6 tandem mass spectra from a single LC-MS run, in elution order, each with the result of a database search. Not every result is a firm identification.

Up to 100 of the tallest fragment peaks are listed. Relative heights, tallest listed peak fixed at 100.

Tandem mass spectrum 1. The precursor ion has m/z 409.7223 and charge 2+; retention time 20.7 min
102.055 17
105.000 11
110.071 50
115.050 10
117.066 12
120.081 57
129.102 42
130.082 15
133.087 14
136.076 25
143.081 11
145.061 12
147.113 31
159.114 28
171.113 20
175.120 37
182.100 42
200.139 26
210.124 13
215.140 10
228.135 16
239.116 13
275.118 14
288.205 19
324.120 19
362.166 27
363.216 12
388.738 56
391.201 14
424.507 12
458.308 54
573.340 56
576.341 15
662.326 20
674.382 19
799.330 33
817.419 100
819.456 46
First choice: GSTDGLLR
Conf.: fairly high
Formula: C33H59N11O13
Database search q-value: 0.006
Annotation:
y5+: 573.340
y4+: 458.308
y1+: 175.120
y2+: 288.205
y6+: 674.382
b2+: 145.061
a2+: 117.066

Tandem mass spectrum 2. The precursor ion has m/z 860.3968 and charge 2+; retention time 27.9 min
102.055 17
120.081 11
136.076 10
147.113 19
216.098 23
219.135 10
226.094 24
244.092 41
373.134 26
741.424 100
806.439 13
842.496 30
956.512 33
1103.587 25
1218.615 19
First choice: NEEEDFNTPQQLQK
Conf.: high
Formula: C72H110N20O29
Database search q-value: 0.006
Annotation:
y6+: 741.424
b2+: 244.092
y8+: 956.512
b3+: 373.134
y9+: 1103.587
a2+: 216.098
y1+: 147.113
y10+: 1218.615
imm. E: 102.055
imm. F: 120.081

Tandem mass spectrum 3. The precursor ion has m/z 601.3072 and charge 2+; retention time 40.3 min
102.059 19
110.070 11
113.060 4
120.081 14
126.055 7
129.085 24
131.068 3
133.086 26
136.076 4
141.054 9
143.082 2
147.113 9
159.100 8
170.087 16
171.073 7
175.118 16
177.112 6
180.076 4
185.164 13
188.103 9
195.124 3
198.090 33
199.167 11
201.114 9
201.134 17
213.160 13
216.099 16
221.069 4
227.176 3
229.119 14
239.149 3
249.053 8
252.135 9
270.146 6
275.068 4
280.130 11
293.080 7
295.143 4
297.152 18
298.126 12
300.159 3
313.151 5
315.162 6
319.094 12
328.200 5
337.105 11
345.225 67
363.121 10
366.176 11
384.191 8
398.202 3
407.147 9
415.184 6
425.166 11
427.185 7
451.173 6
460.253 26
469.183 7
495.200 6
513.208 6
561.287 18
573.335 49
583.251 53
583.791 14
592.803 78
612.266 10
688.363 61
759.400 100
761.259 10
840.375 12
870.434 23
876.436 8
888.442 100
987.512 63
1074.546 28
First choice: none found

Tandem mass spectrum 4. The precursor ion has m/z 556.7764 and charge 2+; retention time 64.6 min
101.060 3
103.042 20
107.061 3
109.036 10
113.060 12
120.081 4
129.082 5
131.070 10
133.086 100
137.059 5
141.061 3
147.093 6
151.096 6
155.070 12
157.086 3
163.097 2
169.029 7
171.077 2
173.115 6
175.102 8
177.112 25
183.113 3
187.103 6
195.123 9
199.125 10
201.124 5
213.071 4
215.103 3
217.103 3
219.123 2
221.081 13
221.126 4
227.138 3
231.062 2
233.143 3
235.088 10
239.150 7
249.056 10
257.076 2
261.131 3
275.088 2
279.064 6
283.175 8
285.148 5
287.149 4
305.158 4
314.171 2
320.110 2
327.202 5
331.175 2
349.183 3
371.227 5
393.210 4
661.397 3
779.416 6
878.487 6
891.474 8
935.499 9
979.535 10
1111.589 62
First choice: unassigned

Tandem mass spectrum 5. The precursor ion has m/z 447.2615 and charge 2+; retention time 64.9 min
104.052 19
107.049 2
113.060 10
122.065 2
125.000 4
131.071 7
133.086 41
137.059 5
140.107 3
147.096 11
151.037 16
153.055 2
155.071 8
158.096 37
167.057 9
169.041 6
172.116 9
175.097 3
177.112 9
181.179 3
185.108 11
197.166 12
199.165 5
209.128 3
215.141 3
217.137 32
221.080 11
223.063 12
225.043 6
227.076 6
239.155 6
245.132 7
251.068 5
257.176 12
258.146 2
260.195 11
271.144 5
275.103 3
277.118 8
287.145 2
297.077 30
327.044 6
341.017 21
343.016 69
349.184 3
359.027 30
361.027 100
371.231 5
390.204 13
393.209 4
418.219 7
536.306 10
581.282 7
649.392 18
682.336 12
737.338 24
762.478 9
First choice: MLIFEIK
Conf.: low
Annotation:
a2+: 217.137
imm. M: 104.052
y5+: 649.392
y2+: 260.195
y4+: 536.306
y6+: 762.478
b2+: 245.132
y3-H2O+: 371.231

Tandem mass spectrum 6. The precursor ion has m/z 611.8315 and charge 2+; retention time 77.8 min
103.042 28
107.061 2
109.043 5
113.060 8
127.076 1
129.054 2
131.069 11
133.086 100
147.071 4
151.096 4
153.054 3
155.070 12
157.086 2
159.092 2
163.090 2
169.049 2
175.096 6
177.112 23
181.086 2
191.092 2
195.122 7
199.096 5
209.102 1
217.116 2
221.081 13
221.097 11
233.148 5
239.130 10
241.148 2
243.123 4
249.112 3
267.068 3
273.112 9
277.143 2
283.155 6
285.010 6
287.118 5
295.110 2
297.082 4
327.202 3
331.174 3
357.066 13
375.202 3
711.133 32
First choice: unassigned

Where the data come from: Biological source: Arabidopsis thaliana. Sample details: extract: anti-GFP immunoprecipitation. Peptides were generated by digestion with trypsin. The spectra were recorded on Orbitrap Exploris 480.